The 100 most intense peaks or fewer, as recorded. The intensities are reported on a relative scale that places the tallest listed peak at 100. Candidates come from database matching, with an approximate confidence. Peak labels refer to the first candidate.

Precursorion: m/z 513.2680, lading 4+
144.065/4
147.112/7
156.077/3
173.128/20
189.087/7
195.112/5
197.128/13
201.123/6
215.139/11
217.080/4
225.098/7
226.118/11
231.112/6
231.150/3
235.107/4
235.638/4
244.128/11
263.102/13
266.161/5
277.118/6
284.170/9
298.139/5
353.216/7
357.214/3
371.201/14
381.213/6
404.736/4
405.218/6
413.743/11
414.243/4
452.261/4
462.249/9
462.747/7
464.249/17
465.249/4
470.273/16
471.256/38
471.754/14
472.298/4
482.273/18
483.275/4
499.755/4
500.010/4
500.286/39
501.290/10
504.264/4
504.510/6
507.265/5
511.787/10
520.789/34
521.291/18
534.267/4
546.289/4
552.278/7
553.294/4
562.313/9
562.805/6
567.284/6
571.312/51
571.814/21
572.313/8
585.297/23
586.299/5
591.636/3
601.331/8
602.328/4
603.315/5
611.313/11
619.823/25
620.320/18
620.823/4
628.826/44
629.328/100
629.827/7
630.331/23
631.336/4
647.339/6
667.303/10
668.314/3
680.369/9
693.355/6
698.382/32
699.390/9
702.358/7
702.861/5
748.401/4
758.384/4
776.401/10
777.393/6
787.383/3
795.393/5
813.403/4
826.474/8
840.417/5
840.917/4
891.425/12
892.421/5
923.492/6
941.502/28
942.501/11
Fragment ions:
147.112	y1+ +K
284.170	y2+ +H
371.201	y3+ +S
470.273	y4+ +V
235.638	y4++
585.297	y5+ +D
698.382	y6+ +L
826.474	y7+ +K
413.743	y7++
941.502	y8+ +D
471.256	y8++
520.789	y9++ +V
571.312	y10++ +T
381.213	y10+++
628.826	y11++ +D
702.358	y12++ +F
603.315	y15+++ +KFE
647.339	b5+
840.417	b14++
266.161	y2-H2O+
452.261	y4-H2O+
567.284	y5-H2O+
680.369	y6-H2O+
404.736	y7-H2O++
923.492	y8-H2O+
462.249	y8-H2O++
562.313	y10-H2O++
562.805	y10-NH3++
619.823	y11-H2O++
693.355	y12-H2O++
353.216	b3-H2O+
500.286	b4-H2O+
629.328	b5-H2O+
776.401	b6-H2O+
777.393	b6-NH3+
891.425	b7-H2O+
215.139	a2+
173.128	internal TV-CO
189.087	internal DT-CO
201.123	internal TV
217.080	internal DT
225.098	internal SH
235.107	internal FD-CO
244.128	internal DK
263.102	internal FD
277.118	internal FE
357.214	internal DKL
552.278	internal KFEF
414.243	y7++ M+1
462.747	y8-H2O++ M+1
471.754	y8++ M+1
501.290	b4-H2O+ M+1
521.291	y9++ M+1
571.814	y10++ M+1
572.313	y10++ M+2
586.299	y5+ M+1
620.320	y11-H2O++ M+1
620.823	y11-H2O++ M+2
630.331	b5-H2O+ M+1
631.336	b5-H2O+ M+2
699.390	y6+ M+1
702.861	y12++ M+1
840.917	b14++ M+1
892.421	b7-H2O+ M+1
942.501	y8+ M+1
Candidate sequences:
* EIKFEFDTVDKLDVSHK - secure, 99%
Modifications: none | Monoisotopic mass: 2049.0419 Da | Error: +0.5 ppm | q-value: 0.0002 | Measured neutral mass: 2049.043 Da | Residues the ladder does not order: E1-I2, K3-E5

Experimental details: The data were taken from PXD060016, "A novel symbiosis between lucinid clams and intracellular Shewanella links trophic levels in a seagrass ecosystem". Metaproteomic study of gill tissue from the lucinid clam Loripes orbiculatus collected in intertidal seagrass meadows at two sites, characterising the sulfur-oxidizing symbiont and a novel intracellular Shewanella symbiont. Twenty specimens (10 per site) were analysed. Experimental condition: organism: Loripes orbiculatus with symbionts (Candidatus Thiodiazotropha taylori, Shewanella sp.); material: gill tissue; setting: intertidal seagrass sediment. Digestion protease: trypsin. For these measurements the instrument was Q Exactive HF and fragmentation was done by HCD.